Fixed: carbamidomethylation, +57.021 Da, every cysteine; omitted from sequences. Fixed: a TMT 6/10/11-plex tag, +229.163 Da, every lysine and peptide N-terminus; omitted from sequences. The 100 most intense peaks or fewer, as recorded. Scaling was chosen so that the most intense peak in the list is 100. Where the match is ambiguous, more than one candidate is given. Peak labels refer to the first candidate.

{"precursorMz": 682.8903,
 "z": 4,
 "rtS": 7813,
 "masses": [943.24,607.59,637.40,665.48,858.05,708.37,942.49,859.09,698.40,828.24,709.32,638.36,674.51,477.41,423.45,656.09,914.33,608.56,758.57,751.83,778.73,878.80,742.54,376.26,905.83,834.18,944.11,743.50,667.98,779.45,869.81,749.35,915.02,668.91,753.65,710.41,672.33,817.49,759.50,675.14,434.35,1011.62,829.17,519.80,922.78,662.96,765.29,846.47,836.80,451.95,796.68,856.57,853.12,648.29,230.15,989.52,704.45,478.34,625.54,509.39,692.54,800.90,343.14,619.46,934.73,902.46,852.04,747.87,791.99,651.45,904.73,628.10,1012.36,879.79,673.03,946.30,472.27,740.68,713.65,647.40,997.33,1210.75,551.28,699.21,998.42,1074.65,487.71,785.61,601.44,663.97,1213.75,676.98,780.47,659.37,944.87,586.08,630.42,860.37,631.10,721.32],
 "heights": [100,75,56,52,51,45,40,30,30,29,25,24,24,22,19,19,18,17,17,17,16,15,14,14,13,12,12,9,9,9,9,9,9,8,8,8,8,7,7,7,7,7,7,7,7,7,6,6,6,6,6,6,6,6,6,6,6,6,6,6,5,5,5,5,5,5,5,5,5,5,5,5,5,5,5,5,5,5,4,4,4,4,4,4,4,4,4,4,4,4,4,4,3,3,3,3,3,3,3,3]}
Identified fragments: 343.14 = b1; 376.26 = y1; 423.45 = y5^2; 472.27 = b2; 477.41 = y2; 478.34 = y2 iso1; 607.59 = b7^2; 630.42 = b4; 637.40 = y3; 638.36 = y3 iso1; 656.09 = b8^2; 674.51 = b15^3; 698.40 = b16^3; 708.37 = y4; 709.32 = y4 iso1; 749.35 = y12-18^2; 758.57 = y12^2; 778.73 = b10^2; 828.24 = b11^2; 856.57 = b6; 869.81 = b12-18^2; 878.80 = b12^2; 902.46 = y6; 914.33 = b13^2; 942.49 = b14^2; 1074.65 = y8; 1213.75 = b7
Best candidate: LEGTLLKPNMVTAGHACTK (very strong, 99%)
Calculated mass: 2727.5384 Da
Share of listed intensity explained: 45%
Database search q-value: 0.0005
Species: Rattus norvegicus

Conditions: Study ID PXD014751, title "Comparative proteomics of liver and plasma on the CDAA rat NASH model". The sample was sourced from Rattus norvegicus. Experimental condition: strain: Han Wistar (RjHan:WI); time: 12 weeks on diet; diet: CDAA and CSAA animals mixed in one TMT plex. Protease: trypsin. These are CID spectra acquired on Orbitrap Fusion Lumos. MS2 resolution: low (0.5 m/z tolerance).